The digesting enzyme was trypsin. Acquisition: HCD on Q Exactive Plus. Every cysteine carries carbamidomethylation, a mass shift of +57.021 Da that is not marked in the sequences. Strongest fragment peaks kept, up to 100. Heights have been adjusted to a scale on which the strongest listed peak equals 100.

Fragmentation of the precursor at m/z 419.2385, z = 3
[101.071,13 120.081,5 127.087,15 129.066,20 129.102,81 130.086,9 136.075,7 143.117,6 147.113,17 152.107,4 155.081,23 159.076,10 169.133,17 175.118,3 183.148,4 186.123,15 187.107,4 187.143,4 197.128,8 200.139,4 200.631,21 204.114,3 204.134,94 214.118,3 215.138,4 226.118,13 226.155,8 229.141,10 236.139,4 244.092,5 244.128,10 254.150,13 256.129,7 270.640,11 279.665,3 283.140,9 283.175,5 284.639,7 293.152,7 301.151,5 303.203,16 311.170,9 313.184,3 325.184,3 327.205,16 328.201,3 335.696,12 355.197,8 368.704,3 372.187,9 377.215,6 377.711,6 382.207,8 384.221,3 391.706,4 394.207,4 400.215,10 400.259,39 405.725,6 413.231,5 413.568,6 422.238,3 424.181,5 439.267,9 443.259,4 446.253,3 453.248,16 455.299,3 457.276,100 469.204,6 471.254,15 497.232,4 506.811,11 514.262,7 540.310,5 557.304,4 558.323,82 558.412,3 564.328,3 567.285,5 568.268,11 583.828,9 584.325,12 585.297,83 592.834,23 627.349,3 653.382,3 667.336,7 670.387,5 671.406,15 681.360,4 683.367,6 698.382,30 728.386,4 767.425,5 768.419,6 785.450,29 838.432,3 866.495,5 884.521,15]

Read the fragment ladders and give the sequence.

A neutral mass of 1254.694 Da follows from the precursor at m/z 419.2385 with charge 3+.

The y ions, taken from the C-terminus, build up from water plus a proton (19.018):
y1 147.113: +128.095 = K
y2 204.134: +57.021 = G
y3 303.203: +99.069 = V
y4 400.259: +97.056 = P
y5 457.276: +57.017 = G
y6 558.323: +101.047 = T
y7 671.406: +113.083 = L/I
y8 785.450: +114.044 = N
y9 884.521: +99.071 = V
Intact peptide (MH+) less the final y ion: 371.18 = residues not identified by this step

b series, N-terminal residue first, counted from a proton (1.007):
b(n) 129.066: +128.059 = possibly Q, or A + G (order not shown)
b(n) 244.092: +115.026 = D
b(n) 372.187: +128.095 = K
b(n) 471.254: +99.067 = V
b(n) 585.297: +114.043 = N
b(n) 698.382: +113.085 = L/I

What the steps support is [128.059]DKVNLTGPVGK; they leave the rest open. Any L could be I.

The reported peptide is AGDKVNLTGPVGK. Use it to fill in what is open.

- AG: calculated 128.059, observed 128.059
Its calculated mass is 1254.693 Da, and the precursor gives 1254.694.

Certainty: 99%
Marked peaks: a2 = 101.07, internal-GP-CO = 127.09, b2 = 129.07, y1-H2O = 129.10, y1-NH3 = 130.09, y1 = 147.11, y3 2+ = 152.11, internal-GP = 155.08, internal-TG = 159.08, internal-PV-CO = 169.13, y2-H2O = 186.12, y2-NH3 = 187.11, internal-LT-CO = 187.14, internal-PV = 197.13, y4 2+ = 200.63, y2 = 204.13, internal-VN = 214.12, internal-LT = 215.14, y5 2+ = 229.14, b3 = 244.09, internal-DK = 244.13, internal-GPV = 254.15, internal-TGP = 256.13, y6 2+ = 279.67, b6-NH3 2+ = 284.64, b6 2+ = 293.15, internal-GDK = 301.15, y3 = 303.20, internal-GPVG = 311.17, y7-H2O 2+ = 327.21, internal-TGPV = 355.20, b4 = 372.19, y8-H2O 2+ = 384.22, b8-NH3 2+ = 391.71, b8 2+ = 400.22, y4 = 400.26, precursor-H2O 3+ = 413.23, precursor-H2O 3+ isotope = 413.57, a5 = 443.26, b5-H2O = 453.25, internal-KVNL = 455.30, y5 = 457.28, b5 = 471.25, y10 2+ = 506.81, y6-H2O = 540.31, a6 = 557.30, y6 = 558.32, y11 2+ = 564.33, b6-H2O = 567.29, b6-NH3 = 568.27, y12-H2O 2+ = 583.83, y12-NH3 2+ = 584.33, b6 = 585.30, y12 2+ = 592.83, a7 = 670.39, y7 = 671.41, b7-NH3 = 681.36, b7 = 698.38, y8-NH3 = 768.42, y8 = 785.45, b9-H2O = 838.43, y9 = 884.52